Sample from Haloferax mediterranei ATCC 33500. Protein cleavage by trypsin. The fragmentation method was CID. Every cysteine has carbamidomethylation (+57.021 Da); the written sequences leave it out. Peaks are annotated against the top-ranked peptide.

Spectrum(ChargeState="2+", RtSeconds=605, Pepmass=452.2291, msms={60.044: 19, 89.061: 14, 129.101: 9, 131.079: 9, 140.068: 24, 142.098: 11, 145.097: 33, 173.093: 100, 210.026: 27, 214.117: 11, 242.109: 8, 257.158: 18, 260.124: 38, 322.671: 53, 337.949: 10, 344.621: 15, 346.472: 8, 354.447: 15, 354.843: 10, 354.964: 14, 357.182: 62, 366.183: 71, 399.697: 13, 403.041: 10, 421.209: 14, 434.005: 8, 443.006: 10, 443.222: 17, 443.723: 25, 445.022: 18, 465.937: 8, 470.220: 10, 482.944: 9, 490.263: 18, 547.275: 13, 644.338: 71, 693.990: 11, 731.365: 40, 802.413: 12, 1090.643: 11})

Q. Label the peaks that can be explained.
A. y4 490.26, y5 547.28, y6 644.34, y6++ 322.67, y7 731.37, y7++ 366.18, y8 802.41, b2 173.09, b3 260.12, b4 357.18, y2-NH3 257.16, b3-H2O 242.11, a2 145.10, precursor-H2O++ 443.22, precursor-NH3++ 443.72, imm. S 60.04

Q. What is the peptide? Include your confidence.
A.
1. TASPGESVR (prob. 0.99)